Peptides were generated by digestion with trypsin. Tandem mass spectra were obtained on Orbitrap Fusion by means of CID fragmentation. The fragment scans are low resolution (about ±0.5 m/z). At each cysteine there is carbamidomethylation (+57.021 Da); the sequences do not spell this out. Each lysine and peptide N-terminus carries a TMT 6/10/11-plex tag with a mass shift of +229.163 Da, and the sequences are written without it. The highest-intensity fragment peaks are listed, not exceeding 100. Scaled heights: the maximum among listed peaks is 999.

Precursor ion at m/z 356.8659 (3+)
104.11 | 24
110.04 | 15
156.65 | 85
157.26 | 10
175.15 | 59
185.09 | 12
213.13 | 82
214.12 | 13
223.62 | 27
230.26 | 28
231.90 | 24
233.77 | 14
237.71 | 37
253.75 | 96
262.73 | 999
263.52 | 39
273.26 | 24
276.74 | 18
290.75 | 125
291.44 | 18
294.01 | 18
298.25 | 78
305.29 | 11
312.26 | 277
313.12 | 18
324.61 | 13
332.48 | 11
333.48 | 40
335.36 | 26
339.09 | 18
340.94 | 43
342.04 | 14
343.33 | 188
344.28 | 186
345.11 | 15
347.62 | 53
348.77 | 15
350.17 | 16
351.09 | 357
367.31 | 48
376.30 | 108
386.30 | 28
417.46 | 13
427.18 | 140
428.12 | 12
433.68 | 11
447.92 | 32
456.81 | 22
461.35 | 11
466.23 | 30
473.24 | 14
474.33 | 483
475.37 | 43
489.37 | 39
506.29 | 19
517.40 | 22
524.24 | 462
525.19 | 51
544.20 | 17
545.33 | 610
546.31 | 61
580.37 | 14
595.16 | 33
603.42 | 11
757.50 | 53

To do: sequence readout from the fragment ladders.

At charge 3+, a precursor m/z of 356.8659 gives a neutral mass of 1067.576 Da.

Series: y; read from: C-terminus; start: water plus a proton (19.018):
y1 175.15: +156.13 = R
y2 312.26: +137.11 = H
y3 427.18: +114.92 = D
y4 524.24: +97.06 = P
Beyond the last y ion, up to the whole peptide (MH+): 544.34 = a mass that would fit E + W, after taking off the terminal +229.16

b series, reading in from the N-terminus, initial value a proton (1.007):
b1 343.33: +342.32 = L/I with the terminal +229.16
b2 474.33: +131.00 = M
b3 545.33: +71.00 = A
b5 757.50: +212.17 = a mass that would fit D + P, or L/I + V
From the final b ion to the whole peptide (MH+ minus water): 293.07 = a mass that would fit H + R

The matched peptide reads LMAPDHR and has a calculated mass of 1067.575 Da. These steps cannot tell L from I.

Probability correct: 99%
Peak labels: 104.11 (imm M), 156.65 (y2(2+)), 175.15 (y1), 253.75 (y4-H2O(2+)), 262.73 (y4(2+)), 298.25 (y5(2+)), 312.26 (y2), 343.33 (b1), 351.09 (precursor-H2O(3+)), 427.18 (y3), 428.12 (y3 iso1), 447.92 (b6(2+)), 474.33 (b2), 475.37 (b2 iso1), 517.40 (a3), 524.24 (y4), 525.19 (y4 iso1), 545.33 (b3), 546.31 (b3 iso1), 757.50 (b5)